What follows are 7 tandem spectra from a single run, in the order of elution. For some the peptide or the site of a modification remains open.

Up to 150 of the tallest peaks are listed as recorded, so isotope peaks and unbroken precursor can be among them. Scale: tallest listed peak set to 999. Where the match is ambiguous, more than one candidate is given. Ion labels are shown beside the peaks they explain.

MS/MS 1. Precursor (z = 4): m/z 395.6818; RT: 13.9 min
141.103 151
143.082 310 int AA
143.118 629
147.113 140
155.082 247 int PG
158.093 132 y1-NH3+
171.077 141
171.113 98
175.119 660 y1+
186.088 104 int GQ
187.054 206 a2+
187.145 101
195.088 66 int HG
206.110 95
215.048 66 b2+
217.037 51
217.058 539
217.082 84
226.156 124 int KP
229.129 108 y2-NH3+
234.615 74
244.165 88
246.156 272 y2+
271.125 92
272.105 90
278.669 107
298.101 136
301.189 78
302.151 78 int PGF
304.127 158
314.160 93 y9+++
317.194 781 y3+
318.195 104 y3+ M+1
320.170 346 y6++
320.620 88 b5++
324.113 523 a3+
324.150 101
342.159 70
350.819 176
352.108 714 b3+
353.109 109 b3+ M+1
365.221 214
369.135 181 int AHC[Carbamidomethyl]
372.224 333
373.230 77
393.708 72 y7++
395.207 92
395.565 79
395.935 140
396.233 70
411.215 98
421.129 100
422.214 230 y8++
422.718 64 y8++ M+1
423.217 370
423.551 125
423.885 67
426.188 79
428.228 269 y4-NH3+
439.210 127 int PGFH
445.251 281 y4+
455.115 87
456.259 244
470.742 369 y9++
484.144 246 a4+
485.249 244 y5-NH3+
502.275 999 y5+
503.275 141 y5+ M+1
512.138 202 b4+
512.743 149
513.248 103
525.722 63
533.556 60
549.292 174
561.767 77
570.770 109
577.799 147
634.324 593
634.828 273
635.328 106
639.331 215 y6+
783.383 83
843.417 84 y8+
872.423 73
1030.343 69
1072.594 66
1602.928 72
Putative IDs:
  C[Pyro-carbamidomethyl]AHC[Carbamidomethyl]KPGFHGQAAR (75%)
  other (25%)

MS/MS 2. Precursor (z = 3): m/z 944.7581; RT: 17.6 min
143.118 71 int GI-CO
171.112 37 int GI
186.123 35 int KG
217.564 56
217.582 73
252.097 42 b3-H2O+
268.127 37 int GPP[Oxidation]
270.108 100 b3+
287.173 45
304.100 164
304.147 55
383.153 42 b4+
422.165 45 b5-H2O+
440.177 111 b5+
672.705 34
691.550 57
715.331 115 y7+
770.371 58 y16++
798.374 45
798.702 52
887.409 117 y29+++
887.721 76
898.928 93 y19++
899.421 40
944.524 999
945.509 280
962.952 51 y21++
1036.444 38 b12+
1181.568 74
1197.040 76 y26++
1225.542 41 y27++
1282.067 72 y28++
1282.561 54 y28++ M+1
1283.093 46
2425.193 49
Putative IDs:
  DGPP[Oxidation]GPP[Oxidation]GSNGAP[Oxidation]GSP[Oxidation]GISGPKGDSGPP[Oxidation]GER (30%)
  other (70%)

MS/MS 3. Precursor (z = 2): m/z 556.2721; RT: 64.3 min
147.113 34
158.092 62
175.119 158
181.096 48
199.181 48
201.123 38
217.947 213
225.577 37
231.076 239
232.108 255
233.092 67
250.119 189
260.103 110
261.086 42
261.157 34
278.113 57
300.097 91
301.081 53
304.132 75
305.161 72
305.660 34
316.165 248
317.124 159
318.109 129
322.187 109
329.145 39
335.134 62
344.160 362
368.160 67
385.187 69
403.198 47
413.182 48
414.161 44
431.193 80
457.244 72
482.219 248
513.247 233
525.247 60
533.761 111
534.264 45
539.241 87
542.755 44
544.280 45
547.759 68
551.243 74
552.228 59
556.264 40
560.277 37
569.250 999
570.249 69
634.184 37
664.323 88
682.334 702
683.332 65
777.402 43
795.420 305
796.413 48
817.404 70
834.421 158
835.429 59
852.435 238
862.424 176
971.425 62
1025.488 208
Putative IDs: no peptide assigned

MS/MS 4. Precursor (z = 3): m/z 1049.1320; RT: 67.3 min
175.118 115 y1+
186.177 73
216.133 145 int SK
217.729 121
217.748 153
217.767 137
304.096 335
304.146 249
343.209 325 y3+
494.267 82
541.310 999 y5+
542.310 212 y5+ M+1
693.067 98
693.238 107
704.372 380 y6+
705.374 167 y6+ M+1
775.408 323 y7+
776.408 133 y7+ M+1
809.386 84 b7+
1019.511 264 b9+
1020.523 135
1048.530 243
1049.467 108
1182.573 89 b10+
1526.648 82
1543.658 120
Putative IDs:
  YFSKPDAPIYQ[Deamidated]C[Carbamidomethyl]MGC[Carbamidomethyl]C[Carbamidomethyl]FSRAYPTPAR at M+1 (80%)
  YFSKPDAPIYQC[Carbamidomethyl]MGC[Carbamidomethyl]C[Carbamidomethyl]FSRAYPTPAR at M+2 (5%)
The 1 Da shift has two readings: isotope or deamidation.

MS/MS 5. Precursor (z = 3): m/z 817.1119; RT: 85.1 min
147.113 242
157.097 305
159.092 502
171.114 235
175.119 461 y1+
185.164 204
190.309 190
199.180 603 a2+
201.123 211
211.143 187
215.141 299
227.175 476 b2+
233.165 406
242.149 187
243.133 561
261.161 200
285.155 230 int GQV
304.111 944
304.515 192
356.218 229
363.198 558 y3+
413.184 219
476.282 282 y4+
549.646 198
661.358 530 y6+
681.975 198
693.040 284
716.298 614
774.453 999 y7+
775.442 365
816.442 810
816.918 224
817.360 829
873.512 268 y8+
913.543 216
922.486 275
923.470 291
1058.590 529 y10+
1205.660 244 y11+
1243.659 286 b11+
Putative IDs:
  LLISKPNNAYEFGQVINAISTR at M+1 (90%)

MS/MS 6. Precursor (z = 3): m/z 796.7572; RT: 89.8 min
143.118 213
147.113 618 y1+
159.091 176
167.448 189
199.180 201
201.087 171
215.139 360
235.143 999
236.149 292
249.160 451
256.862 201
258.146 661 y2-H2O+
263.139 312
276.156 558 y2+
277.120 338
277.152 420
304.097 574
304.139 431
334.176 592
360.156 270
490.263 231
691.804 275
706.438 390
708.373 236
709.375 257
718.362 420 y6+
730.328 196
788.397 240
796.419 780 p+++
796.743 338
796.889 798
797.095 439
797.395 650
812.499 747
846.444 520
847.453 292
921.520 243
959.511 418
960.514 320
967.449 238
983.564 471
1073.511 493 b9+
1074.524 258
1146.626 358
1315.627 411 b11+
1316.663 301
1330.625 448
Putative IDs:
  ERVEELTTDLEILKAEIEEK at M+1 (90%)

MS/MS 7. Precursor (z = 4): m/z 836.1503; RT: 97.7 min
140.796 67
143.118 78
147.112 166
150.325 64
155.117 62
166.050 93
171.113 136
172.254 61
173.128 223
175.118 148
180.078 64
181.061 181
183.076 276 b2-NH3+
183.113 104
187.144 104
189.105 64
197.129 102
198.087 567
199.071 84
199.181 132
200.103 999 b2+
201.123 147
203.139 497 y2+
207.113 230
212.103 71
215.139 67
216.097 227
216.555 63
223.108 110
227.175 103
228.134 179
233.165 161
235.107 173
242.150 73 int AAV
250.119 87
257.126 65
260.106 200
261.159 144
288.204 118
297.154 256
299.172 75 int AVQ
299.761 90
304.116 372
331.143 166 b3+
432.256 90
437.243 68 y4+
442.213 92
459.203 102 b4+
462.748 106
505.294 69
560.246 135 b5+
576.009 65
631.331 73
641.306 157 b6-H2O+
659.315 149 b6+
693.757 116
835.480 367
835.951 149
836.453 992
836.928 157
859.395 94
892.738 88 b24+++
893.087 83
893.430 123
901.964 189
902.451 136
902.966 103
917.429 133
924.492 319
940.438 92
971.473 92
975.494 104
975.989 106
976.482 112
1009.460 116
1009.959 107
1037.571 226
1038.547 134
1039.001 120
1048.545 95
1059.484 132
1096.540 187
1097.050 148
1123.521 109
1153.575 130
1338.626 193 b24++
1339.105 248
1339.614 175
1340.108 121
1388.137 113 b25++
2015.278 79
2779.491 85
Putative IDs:
  AQMQTVPNAGHWVHSDRPQDFMAAVQSFLA at M+2 (85%)
  other (15%)

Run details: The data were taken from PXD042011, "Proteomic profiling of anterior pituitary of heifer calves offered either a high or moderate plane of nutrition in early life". Species sampled: Bos taurus. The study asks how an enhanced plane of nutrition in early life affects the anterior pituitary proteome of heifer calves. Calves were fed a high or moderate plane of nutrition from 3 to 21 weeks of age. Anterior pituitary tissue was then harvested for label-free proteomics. Conditions of this sample: material: anterior pituitary; time: 21 weeks of age. The digest was prepared with trypsin. MS instrument: Q Exactive HF | fragmentation: HCD.